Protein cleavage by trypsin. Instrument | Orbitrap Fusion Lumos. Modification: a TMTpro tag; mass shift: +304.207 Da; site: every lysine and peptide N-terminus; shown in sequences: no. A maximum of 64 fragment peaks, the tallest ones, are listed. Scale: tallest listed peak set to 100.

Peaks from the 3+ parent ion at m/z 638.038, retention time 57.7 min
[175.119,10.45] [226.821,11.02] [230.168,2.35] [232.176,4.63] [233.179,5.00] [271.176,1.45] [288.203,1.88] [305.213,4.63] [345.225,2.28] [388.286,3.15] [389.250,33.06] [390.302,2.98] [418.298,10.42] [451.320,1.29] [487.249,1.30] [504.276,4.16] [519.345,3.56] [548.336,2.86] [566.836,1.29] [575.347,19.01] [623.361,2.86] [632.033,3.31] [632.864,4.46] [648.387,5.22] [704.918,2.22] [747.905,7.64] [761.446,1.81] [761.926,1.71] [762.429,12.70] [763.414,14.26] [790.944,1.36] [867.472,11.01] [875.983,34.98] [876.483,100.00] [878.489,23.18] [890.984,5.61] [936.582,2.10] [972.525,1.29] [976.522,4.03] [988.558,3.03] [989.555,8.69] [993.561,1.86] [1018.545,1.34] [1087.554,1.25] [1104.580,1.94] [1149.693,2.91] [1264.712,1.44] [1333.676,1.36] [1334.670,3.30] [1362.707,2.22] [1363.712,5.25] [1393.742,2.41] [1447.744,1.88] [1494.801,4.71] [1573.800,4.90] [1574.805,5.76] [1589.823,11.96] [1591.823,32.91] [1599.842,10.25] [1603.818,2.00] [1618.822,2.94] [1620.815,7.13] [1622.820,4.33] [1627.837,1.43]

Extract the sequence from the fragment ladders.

Precursor neutral mass is 1911.092 Da (m/z 638.038, charge state 3+).

Start at 19.018 (water plus a proton) and follow the y series from the C-terminus:
y1 175.119: +156.101 = R
y2 288.203: +113.084 = L/I
y3 389.250: +101.047 = T
y4 504.276: +115.026 = D
y5 936.582: +432.306 = K(+304.21)
y7 1149.693: +213.111 = maybe G + R, or N + V; order not shown
y8 1264.712: +115.019 = D
y10 1494.801: +230.089 = maybe E + T, or M + V; order not shown
What is left from the last y ion to MH+: 417.30 = L/I with the terminal +304.21

The b ladder begins at 1.007 (a proton) and is read from the N-terminus:
b1 418.298: +417.291 = L/I with the terminal +304.21
b2 519.345: +101.047 = T
b3 648.387: +129.042 = E
b4 763.414: +115.027 = D
b6 976.522: +213.108 = maybe G + R, or N + V; order not shown

Combined: LTED[213.108 Da]KDTLR. These steps give only the mass of each gap. Read L as L or I.

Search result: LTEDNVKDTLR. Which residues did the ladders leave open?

NV weighs 213.111, for the gap of 213.108.
The peptide's calculated mass is 1911.092 Da.

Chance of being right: 99%
Ion assignments:
- 175.119: y(1)
- 271.176: y(2)-NH3
- 288.203: y(2)
- 305.213: whole tag
- 389.250: y(3)
- 390.302: a(1)
- 418.298: b(1)
- 487.249: y(4)-NH3
- 504.276: y(4)
- 519.345: b(2)
- 566.836: y(7)-NH3^2+
- 575.347: y(7)^2+
- 632.033: prec-H2O^3+
- 632.864: y(8)^2+
- 648.387: b(3)
- 704.918: b(7)^2+
- 747.905: y(10)^2+
- 761.446: DNVK internal
- 762.429: b(8)^2+
- 763.414: b(4)
- 936.582: y(5)
- 976.522: b(6)
- 1149.693: y(7)
- 1264.712: y(8)
- 1494.801: y(10)